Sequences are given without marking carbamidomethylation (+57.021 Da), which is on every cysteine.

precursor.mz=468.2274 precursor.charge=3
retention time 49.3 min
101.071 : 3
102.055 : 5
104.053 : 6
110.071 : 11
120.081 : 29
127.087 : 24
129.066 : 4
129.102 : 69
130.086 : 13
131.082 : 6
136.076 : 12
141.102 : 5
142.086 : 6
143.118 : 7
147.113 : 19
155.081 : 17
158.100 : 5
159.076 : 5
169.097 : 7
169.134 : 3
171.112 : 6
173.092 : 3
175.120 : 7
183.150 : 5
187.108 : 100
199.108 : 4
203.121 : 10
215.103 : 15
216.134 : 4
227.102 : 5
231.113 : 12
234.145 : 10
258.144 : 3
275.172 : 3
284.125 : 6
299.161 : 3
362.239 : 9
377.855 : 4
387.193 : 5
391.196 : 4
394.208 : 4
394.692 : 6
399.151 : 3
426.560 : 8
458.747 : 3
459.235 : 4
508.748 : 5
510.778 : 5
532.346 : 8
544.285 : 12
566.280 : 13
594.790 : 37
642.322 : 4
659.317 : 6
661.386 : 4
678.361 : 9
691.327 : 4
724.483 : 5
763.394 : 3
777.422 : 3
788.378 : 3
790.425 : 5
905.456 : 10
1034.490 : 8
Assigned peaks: 102.055 Imm-E; 129.102 y1-H2O; 130.086 y1-NH3; 147.113 y1; 187.108 a2; 215.103 b2; 216.134 y2-H2O; 234.145 y2; 284.125 internal-GPE; 362.239 y3; 377.855 y10³⁺; 399.151 internal-GPED; 508.748 y9-H2O²⁺; 532.346 y5; 566.280 y10²⁺; 594.790 y11²⁺; 661.386 y6; 790.425 y7; 905.456 y8; 1034.490 y9
Top candidate: DVGPEDEEGIKSK (very strong)
Theoretical neutral mass: 1401.6624 Da
Precursor error: -1.4 ppm
Bond coverage: 10 of 12
Observed mass: 1401.660 Da

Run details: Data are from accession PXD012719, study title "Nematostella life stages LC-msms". In terms of species, the sample is from Nematostella vectensis. Digestion of the proteins employed trypsin. Spectra from Q Exactive, fragmentation method HCD.